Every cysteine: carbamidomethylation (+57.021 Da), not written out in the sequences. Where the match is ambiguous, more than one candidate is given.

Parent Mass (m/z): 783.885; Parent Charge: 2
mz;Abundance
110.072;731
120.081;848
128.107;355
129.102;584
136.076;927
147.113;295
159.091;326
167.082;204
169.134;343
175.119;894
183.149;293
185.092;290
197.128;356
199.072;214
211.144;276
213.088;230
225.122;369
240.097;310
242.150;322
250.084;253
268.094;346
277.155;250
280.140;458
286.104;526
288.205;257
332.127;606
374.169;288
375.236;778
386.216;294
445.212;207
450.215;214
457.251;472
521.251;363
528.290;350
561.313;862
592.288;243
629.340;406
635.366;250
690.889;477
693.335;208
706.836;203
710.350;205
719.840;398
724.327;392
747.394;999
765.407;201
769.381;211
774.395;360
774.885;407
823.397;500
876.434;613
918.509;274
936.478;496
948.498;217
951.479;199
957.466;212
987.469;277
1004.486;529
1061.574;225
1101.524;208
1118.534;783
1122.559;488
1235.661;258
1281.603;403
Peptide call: [+42.0106]-AAM[+15.9949]IWIVGEYAER - 0.80
Annotation: 175.119 -> y1 | 724.327 -> y6 | 823.397 -> y7 | 936.478 -> y8 | 1122.559 -> y9 | 185.092 -> b2 | 332.127 -> b3 | 445.212 -> b4 | 167.082 -> b2-H2O | 774.885 -> parent-H2O^2+ | 136.076 -> imm Y | 159.091 -> imm W

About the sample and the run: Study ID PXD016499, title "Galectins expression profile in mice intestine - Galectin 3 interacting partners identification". Derived from Mus musculus. Conditions of this sample: strain: C57BL/6; material: jejunum enterocytes. Proteins were subjected to digestion with trypsin. Frag. method: HCD.